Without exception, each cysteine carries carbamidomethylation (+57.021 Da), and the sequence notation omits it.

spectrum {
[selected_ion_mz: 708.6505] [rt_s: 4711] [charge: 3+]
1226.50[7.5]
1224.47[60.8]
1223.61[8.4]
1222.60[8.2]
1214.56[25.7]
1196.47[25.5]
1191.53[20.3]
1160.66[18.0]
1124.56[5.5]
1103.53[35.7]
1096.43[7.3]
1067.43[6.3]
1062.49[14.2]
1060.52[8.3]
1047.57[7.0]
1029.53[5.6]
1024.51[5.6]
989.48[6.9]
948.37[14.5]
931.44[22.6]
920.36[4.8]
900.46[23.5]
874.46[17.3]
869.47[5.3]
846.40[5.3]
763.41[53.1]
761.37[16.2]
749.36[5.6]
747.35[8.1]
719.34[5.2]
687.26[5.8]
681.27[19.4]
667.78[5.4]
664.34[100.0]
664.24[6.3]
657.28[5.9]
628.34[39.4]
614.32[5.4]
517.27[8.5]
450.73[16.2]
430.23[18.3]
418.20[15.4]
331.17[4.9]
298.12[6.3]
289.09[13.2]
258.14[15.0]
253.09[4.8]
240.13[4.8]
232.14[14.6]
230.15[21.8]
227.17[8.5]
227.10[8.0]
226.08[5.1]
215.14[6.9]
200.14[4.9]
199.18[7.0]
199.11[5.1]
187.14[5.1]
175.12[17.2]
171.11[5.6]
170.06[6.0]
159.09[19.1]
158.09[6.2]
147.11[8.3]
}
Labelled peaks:
664.34  y6
1224.47  b11
763.41  y7
1196.47  a11
900.46  y8
681.27  b12^2
175.12  y1
450.73  y8^2
418.20  y4
232.14  y2
948.37  b9
517.27  y5
158.09  y1-NH3
687.26  b6
719.34  y13^2
920.36  a9
Best hit: GDRDQDSSSFEHVFVGEGR
Estimated confidence: high, 99%
PTMs: none | Molecular formula: C88H130N28O34 | Calculated mass: 2122.9304 Da | Bonds covered: 9 of 18 | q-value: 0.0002 | Protein match: Uridylate-specific endoribonuclease (MEDL_32961, A0A8S3SFS2) | Residues: 115-133 | Species: Mytilus edulis | Residues whose order the peaks leave open: G1-D6, F10-E11, G16-E17

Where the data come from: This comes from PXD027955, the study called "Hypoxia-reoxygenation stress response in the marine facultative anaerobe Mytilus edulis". The sample was obtained from Mytilus edulis. Sample conditions: material: digestive gland mitochondria; extract: phosphoprotein enrichment; treatment: hypoxia-reoxygenation (10 min anoxia, 15 min reoxygenation). Proteins were subjected to digestion with trypsin. The instrument in this experiment was Q Exactive.